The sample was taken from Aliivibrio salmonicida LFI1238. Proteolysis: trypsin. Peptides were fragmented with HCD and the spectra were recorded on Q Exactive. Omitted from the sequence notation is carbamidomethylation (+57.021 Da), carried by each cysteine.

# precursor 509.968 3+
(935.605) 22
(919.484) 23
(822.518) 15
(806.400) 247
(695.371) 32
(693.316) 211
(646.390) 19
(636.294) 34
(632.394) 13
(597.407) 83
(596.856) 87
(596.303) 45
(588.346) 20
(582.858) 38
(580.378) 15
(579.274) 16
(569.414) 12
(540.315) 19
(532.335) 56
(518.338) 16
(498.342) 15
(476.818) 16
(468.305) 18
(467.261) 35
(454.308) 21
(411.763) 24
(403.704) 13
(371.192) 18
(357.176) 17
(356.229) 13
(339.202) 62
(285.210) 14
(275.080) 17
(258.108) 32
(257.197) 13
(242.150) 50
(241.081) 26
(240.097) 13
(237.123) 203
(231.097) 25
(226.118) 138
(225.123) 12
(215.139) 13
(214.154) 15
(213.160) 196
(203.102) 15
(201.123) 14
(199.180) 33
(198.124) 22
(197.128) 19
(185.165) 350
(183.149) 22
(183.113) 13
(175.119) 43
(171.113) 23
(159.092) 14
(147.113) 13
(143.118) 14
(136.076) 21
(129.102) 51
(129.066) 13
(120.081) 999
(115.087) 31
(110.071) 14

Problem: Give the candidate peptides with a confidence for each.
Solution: KKQIVPQLQEVFA (0.99)

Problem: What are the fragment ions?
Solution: 120.081 is imm. F, 237.123 is y2, 226.118 is int(PQ), 596.856 is b10++, 597.407 is b5, 339.202 is int(PQL), 532.335 is b9++, 129.102 is b2++, 242.150 is int(QI), 596.303 is int(PQLQE), 467.261 is int(PQLQ), 258.108 is int(QE), 695.371 is int(PQLQEV), 411.763 is b7++, 935.605 is b8, 198.124 is int(PQ-CO), 588.346 is b10-NH3++, 197.128 is int(VP), 646.390 is b11++, 468.305 is b8++, 371.192 is int(LQE), 357.176 is int(QEV), 498.342 is b4, 214.154 is int(QI-CO), 822.518 is b7, 580.378 is b5-NH3, 257.197 is b2, 240.097 is int(QE-H2O), 569.414 is a5
Probably mixed in: VLLGGCLMR, charge 2, m/z 509.78; its peaks: 175.119 is y1, 213.160 is b2, 579.274 is y4, 636.294 is y5, 693.316 is y6, 806.400 is y7, 919.484 is y8